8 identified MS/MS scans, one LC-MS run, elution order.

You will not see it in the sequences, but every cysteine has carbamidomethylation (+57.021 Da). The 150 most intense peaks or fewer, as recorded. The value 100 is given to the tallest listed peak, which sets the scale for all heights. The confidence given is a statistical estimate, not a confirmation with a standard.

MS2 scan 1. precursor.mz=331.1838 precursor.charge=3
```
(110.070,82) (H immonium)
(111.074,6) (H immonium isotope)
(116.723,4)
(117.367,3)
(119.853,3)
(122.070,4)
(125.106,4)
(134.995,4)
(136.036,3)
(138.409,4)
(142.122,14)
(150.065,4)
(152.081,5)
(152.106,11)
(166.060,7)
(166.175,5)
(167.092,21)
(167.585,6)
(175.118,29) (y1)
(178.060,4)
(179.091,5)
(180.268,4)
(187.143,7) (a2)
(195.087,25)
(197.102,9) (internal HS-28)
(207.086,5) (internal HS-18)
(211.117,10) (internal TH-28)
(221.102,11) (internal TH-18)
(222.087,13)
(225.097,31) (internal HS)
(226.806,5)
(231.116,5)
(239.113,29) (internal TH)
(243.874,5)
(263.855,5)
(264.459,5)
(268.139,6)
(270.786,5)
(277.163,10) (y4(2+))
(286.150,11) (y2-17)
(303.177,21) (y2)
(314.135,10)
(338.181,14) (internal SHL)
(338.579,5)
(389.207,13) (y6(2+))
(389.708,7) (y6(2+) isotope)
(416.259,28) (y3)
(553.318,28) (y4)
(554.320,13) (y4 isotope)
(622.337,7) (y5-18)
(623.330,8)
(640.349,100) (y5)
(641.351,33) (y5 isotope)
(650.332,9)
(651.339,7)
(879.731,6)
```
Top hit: LTHSHLQR [confident]
Elemental formula: C42H70N16O12
Order not fixed by the main ion series: L1-T2

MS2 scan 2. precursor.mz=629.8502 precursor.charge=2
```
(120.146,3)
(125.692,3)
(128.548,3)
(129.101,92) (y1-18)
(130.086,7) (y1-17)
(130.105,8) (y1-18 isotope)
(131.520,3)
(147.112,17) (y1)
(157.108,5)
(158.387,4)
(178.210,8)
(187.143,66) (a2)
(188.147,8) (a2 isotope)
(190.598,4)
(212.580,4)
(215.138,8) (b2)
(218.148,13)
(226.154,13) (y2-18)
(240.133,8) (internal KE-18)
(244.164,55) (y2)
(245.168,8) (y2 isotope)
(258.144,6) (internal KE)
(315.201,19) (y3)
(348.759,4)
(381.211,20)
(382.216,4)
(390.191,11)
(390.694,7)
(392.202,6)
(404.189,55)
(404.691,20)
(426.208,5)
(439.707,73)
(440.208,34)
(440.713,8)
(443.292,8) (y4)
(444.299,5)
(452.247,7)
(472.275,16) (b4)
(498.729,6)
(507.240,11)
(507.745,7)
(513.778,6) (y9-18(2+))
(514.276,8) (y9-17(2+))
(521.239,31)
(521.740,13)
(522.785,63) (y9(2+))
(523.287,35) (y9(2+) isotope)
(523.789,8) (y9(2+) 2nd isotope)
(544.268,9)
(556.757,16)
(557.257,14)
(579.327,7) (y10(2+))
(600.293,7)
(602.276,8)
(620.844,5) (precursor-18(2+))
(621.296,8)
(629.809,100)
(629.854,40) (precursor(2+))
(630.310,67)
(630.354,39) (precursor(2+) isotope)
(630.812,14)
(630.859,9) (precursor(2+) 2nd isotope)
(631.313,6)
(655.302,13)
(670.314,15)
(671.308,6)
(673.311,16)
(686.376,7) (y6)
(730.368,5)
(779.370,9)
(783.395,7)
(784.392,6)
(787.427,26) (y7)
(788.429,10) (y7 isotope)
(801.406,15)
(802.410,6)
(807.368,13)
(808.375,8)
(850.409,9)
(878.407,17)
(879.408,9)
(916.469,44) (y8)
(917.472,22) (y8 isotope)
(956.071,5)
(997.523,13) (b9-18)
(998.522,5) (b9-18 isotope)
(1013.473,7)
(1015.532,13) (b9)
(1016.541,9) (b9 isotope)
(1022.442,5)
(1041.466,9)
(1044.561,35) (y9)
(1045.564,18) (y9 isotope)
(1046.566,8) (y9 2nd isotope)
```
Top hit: TLKETNEKAPK [confident]
Elemental formula: C54H95N15O19
Order not fixed by the main ion series: N6-E7
Probably co-isolated: RPEESAHAYAK [z=2] - 218.148 (y2), 381.211 (y3), 452.247 (y4), 670.314 (b6), 807.368 (b7), 878.407 (b8), 1041.466 (b9)

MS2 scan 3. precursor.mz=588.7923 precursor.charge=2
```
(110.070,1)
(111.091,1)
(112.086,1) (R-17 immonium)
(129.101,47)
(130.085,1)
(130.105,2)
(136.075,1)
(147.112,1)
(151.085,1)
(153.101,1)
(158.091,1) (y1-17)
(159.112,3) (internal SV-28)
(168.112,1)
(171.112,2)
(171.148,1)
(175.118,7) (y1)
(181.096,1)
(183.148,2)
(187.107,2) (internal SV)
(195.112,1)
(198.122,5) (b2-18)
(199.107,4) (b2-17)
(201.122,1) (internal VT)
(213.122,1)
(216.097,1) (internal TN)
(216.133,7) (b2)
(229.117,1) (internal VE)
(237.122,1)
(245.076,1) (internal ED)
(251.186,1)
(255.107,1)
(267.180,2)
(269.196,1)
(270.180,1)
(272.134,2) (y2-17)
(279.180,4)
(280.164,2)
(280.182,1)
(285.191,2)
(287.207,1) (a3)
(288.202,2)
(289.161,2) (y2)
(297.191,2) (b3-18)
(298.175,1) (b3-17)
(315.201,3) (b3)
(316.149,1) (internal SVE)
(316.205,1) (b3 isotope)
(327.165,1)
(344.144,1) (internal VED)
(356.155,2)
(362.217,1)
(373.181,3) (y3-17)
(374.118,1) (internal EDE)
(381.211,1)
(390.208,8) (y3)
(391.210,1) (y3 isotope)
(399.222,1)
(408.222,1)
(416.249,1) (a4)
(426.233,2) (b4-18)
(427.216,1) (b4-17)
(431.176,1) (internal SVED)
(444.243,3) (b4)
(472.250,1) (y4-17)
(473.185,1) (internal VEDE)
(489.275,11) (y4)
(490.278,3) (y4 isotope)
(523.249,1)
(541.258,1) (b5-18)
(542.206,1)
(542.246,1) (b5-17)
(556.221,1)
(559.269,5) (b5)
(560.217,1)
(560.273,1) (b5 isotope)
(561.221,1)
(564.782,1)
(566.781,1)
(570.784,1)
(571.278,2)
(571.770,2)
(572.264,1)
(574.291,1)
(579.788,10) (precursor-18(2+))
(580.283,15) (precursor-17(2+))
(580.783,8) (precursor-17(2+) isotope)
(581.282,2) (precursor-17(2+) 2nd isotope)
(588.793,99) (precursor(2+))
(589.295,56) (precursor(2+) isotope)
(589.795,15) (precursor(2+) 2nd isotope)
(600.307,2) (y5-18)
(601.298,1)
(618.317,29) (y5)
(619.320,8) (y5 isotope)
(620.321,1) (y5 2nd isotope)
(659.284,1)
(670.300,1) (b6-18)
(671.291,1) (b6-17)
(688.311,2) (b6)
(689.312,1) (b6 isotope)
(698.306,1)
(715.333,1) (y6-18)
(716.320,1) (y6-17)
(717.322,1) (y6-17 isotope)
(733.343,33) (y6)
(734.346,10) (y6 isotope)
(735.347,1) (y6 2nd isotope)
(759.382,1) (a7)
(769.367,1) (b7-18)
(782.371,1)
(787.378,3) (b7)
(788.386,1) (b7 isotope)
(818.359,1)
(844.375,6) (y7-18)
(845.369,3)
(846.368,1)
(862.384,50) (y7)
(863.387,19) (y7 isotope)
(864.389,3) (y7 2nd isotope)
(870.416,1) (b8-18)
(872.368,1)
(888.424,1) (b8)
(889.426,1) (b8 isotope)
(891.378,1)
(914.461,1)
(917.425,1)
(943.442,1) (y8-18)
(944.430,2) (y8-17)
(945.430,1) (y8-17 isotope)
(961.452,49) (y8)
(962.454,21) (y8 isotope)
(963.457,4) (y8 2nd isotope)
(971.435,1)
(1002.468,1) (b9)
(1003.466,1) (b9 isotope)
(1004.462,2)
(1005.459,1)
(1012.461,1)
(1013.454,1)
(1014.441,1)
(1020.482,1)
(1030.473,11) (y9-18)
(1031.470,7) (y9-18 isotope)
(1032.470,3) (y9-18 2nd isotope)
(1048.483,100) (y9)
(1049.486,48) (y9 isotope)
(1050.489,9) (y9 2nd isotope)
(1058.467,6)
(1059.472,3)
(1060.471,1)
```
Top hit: KSVEDEVTNR [confident]
Elemental formula: C47H81N15O20
Order not fixed by the main ion series: none

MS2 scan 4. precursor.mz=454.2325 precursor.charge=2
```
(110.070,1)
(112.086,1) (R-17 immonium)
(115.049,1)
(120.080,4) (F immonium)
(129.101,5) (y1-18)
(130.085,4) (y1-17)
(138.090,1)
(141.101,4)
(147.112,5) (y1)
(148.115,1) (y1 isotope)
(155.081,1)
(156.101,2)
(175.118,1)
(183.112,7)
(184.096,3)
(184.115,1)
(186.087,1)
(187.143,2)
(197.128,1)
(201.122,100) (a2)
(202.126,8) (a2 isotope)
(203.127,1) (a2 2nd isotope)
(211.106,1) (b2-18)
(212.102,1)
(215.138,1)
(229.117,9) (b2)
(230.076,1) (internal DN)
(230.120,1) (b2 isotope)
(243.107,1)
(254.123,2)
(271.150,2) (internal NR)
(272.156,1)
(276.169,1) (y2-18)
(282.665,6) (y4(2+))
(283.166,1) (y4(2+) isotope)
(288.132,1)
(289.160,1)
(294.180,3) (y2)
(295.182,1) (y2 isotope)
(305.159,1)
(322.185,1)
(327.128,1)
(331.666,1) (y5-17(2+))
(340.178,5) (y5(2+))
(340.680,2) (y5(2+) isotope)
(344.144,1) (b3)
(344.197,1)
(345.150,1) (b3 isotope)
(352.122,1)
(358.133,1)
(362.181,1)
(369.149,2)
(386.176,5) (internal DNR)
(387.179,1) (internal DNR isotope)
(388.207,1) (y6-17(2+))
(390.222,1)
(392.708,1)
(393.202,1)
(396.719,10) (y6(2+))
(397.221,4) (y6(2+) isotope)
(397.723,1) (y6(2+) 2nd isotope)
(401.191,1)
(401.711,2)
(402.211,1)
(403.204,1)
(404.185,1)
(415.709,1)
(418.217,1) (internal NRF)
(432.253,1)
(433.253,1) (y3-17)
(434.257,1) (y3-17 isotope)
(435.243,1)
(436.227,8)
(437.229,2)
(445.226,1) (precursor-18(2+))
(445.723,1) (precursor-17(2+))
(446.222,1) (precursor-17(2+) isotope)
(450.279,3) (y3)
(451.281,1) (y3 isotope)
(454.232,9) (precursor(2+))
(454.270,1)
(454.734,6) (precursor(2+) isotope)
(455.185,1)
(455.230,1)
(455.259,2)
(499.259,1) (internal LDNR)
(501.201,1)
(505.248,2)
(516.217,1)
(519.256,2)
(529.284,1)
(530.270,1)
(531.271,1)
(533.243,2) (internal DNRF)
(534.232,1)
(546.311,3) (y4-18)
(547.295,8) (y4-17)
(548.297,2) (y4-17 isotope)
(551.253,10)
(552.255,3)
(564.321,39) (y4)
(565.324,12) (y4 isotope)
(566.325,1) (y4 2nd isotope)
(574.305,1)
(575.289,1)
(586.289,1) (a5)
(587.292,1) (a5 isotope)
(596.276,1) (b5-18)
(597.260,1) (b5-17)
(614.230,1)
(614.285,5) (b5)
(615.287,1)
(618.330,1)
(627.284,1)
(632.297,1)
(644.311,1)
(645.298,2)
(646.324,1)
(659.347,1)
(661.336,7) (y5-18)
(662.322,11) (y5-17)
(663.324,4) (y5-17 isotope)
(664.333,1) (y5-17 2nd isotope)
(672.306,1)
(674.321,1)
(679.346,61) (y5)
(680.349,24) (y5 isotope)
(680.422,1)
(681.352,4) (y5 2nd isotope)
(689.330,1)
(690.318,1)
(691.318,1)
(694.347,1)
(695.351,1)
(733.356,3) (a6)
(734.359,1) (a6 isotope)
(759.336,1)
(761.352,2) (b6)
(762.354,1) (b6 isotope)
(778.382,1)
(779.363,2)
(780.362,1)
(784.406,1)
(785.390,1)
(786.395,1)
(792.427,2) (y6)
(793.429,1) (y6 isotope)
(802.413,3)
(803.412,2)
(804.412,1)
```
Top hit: DLDNRFK [confident]
Elemental formula: C39H62N12O13
Order not fixed by the main ion series: none
Probably co-isolated: GGAGFPAGM[+15.9949]K [z=2] - 115.049 (b2), 186.087 (b3), 243.107 (b4), 519.256 (y5), 615.287 (b8)

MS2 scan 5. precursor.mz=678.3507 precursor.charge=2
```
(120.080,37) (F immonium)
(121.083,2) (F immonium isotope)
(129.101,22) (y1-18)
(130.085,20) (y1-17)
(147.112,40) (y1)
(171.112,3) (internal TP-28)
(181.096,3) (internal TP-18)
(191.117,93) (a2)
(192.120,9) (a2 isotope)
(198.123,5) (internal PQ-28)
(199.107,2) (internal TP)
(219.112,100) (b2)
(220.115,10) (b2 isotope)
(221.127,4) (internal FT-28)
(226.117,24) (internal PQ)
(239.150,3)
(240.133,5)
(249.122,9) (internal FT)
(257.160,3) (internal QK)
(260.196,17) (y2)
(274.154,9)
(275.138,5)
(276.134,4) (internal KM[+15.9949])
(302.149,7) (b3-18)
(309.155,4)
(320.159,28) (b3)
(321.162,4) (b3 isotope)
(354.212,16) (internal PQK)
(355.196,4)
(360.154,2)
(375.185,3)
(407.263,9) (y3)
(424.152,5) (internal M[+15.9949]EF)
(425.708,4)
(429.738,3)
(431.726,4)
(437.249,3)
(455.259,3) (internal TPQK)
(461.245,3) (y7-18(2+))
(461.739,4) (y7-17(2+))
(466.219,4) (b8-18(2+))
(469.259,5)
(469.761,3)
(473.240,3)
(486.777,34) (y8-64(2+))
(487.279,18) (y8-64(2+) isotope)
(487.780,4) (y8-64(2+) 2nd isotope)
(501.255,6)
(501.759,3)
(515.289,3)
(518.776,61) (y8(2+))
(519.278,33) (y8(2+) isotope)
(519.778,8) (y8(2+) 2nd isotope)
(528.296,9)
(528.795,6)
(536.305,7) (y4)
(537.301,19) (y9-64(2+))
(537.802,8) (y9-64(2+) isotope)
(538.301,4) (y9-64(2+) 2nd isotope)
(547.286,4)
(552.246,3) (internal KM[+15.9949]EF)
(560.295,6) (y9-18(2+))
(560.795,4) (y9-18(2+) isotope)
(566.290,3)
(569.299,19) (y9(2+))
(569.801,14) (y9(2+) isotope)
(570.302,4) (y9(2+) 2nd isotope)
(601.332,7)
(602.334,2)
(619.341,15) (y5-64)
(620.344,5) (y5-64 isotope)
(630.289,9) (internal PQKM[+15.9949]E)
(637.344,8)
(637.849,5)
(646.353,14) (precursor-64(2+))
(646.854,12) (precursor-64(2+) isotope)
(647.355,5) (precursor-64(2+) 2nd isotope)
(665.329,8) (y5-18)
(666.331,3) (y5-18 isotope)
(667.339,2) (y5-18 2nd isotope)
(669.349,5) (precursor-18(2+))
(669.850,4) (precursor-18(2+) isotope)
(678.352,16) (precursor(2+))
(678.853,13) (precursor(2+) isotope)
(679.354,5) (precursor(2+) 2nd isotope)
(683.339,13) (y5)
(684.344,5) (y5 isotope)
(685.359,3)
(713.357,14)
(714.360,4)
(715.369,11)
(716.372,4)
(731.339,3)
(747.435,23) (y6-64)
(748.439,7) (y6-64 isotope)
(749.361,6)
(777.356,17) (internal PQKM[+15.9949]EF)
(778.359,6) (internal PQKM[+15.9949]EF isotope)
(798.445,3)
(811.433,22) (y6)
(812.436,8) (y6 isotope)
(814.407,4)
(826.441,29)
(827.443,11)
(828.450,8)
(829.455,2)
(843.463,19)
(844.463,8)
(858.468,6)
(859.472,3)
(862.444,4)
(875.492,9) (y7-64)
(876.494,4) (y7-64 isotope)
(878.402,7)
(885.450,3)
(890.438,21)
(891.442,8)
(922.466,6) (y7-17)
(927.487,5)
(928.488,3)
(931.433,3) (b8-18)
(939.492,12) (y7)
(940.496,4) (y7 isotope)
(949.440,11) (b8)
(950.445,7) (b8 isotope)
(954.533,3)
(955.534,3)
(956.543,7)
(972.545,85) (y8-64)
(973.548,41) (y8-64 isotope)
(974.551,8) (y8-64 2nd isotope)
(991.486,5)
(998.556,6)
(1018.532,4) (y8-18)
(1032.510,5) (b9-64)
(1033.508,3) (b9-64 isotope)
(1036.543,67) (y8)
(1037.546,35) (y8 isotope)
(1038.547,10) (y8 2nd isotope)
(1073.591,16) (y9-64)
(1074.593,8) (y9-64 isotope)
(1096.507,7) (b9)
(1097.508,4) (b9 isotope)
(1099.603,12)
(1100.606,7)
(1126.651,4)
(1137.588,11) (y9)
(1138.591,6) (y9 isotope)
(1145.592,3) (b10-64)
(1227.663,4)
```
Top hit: AFTPQKM[+15.9949]EFIK [confident]
Elemental formula: C63H98N14O17S
Order not fixed by the main ion series: A1-F2

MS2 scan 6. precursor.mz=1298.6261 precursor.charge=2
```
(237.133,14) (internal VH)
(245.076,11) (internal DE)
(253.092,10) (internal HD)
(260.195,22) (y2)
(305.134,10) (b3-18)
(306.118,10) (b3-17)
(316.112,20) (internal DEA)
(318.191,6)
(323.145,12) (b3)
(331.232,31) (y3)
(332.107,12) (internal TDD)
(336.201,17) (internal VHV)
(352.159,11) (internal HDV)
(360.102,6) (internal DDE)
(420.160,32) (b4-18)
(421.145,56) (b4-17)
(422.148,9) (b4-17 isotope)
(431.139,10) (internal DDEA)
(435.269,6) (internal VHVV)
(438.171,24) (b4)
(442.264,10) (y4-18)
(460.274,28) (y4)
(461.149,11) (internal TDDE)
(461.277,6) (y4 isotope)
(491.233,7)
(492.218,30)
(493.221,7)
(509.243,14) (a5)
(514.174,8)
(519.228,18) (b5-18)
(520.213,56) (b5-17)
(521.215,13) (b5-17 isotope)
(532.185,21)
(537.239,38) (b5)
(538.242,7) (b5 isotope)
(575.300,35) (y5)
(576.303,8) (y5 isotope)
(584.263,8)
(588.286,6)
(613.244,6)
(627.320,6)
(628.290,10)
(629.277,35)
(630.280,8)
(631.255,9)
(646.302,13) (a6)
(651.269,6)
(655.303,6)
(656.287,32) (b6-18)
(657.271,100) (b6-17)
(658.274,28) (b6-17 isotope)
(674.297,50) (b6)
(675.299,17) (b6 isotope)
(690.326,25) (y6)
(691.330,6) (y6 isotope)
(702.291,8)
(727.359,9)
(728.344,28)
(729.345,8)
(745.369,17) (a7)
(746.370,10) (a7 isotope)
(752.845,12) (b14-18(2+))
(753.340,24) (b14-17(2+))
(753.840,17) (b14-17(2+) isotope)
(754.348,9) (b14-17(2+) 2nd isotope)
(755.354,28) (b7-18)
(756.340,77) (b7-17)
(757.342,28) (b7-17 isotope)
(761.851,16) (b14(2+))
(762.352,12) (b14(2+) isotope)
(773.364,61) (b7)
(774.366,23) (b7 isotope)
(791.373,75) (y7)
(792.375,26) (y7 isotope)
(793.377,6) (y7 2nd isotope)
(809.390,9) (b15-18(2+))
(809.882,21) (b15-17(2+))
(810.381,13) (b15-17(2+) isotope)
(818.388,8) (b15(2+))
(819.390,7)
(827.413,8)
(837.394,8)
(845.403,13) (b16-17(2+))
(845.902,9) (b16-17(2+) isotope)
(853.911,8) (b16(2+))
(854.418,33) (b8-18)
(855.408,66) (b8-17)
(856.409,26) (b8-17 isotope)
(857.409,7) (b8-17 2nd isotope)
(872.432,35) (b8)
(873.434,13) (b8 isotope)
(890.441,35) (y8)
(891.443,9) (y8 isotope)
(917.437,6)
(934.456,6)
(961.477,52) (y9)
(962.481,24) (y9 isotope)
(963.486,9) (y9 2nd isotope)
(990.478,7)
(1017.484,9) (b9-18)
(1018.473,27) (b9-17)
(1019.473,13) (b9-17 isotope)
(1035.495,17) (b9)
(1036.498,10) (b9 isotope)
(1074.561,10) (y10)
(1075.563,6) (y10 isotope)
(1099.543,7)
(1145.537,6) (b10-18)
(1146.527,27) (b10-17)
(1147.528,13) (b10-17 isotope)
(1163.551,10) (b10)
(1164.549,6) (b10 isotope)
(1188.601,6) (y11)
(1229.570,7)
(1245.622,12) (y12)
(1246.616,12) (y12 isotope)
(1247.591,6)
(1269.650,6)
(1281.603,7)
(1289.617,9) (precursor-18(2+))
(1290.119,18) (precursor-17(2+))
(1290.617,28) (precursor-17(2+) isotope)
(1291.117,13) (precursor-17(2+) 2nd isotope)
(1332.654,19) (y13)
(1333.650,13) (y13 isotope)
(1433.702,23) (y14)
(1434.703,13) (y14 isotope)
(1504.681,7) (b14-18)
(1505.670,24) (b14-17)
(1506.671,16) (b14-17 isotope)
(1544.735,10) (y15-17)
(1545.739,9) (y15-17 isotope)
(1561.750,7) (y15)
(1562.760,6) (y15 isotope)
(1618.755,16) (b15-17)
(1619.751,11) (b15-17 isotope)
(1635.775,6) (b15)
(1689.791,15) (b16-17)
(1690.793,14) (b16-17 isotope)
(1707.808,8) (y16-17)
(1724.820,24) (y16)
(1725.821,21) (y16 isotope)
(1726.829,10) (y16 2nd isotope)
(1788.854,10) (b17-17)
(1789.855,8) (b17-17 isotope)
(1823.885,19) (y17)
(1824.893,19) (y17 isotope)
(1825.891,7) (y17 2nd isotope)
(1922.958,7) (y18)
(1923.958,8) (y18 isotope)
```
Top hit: QGHDVHVVYQTSGNIAVTDDEALK [confident]
Elemental formula: C111H174N32O40
Order not fixed by the main ion series: Q1-H3, L23-K24

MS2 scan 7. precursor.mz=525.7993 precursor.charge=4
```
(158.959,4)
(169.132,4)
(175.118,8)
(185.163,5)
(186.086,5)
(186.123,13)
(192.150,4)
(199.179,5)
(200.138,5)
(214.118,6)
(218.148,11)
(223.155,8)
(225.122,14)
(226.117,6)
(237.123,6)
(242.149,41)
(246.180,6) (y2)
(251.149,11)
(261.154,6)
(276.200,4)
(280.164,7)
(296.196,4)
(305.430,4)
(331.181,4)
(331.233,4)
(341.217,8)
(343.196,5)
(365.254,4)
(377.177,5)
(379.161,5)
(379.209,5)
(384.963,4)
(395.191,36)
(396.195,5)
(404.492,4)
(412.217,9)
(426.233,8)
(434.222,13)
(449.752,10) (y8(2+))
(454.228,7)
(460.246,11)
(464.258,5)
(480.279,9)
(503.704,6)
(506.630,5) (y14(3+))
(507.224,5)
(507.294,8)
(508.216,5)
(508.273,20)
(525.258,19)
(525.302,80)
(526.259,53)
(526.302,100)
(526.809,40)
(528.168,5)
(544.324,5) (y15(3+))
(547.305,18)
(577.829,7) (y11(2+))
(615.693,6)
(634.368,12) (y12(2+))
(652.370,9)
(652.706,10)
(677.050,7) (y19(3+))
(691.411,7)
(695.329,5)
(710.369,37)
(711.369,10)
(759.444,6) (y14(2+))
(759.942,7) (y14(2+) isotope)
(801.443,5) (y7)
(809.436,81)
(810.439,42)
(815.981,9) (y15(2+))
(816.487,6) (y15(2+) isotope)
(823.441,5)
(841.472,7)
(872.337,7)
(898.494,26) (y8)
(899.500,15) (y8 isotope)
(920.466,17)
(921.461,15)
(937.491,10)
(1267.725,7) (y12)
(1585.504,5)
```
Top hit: AGQNVLHILAGKPNQAEIVK [fairly confident]
Elemental formula: C93H158N28O27
Order not fixed by the main ion series: G2-V5, H7-I8, A10-K12, N14-I18, V19-K20
Probably co-isolated: LQVYLTDAK [z=2] - 218.148 (y2), 242.149 (b2), 341.217 (b3), 434.222 (y4), 547.305 (y5), 710.369 (y6), 809.436 (y7), 937.491 (y8)

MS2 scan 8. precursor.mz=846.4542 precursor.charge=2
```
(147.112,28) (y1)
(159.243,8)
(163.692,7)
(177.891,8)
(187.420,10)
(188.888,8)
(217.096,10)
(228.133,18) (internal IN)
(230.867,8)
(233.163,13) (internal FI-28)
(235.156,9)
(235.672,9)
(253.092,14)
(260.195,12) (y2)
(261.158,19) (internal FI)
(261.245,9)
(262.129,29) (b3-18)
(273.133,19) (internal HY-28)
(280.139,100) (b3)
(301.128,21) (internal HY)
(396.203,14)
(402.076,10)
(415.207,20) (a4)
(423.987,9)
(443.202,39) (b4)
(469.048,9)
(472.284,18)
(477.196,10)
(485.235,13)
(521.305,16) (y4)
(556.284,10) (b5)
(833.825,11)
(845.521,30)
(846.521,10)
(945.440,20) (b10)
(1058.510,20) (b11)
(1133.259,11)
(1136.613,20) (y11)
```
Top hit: AAHYIGSTSGIINFIK [confident]
Elemental formula: C78H122N20O22
Order not fixed by the main ion series: A1-H3, G6-G10, N13-F14

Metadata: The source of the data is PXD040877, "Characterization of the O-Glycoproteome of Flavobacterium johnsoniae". The origin of the sample is Flavobacterium johnsoniae UW101. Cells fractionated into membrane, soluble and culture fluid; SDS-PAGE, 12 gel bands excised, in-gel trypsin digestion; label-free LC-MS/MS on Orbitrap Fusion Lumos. Experimental condition: strain: UW101; material: soluble fraction; extract: SDS-PAGE gel bands, trypsin digest. Proteolysis was carried out with trypsin. Source instrument: Orbitrap Fusion Lumos.